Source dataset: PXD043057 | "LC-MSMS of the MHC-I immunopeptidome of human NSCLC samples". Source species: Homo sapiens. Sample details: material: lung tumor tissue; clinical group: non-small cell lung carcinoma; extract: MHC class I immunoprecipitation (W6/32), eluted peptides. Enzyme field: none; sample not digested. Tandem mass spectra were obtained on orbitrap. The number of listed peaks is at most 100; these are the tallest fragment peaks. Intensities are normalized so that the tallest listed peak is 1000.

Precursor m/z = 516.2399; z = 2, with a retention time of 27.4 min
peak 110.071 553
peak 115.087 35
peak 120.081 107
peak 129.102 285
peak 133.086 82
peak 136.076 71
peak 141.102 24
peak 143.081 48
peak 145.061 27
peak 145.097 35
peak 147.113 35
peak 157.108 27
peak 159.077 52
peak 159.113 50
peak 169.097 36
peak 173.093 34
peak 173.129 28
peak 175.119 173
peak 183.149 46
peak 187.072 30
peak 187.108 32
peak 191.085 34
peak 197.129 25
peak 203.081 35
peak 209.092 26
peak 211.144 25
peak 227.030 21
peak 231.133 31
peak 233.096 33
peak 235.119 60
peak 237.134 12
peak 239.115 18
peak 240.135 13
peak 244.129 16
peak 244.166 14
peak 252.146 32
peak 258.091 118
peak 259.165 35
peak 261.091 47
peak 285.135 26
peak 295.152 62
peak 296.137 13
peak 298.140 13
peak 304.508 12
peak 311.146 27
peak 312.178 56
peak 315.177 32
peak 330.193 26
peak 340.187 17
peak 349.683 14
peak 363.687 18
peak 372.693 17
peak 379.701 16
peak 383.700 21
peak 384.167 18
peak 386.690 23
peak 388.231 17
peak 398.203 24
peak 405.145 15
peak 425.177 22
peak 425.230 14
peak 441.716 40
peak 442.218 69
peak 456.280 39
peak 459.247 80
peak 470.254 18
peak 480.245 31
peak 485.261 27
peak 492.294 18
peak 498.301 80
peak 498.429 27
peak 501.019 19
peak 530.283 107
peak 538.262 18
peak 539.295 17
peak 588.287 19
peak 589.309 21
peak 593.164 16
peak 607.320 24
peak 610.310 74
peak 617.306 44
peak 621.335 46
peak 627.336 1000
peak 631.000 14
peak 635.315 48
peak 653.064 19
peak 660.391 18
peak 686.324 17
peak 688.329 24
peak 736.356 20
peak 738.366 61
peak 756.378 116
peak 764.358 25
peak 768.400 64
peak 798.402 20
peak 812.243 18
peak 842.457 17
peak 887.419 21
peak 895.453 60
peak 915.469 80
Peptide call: GSMEPAFHR (almost certain, 99%)
Formula: C44H66N14O13S | Theoretical neutral mass: 1030.4654 Da | Precursor error: -0.2 ppm | Bond coverage: 7 of 8 | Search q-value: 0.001 | Precursor neutral mass: 1030.465 Da
Assignments:
ion	m/z
y5	627.336
immonium H	110.071
y1	175.119
b3-H2O	258.091
y6	756.378
y4	530.283
immonium F	120.081
y3	459.247
y5-NH3	610.310
y3-NH3	442.218
y2-NH3	295.152
y6-H2O	738.366
y2	312.178
ME internal	261.091
PA internal	169.097
ME-CO internal	233.096
b2	145.061
y1-H2O	157.108
FH internal	285.135
PA-CO internal	141.102
y7	887.419
b4	405.145
EPA internal	298.140
Looks chimeric with: HPLEGTHEL (2+), giving b2 235.119, y3 398.203, b6 635.315, y7 798.402, y8 895.453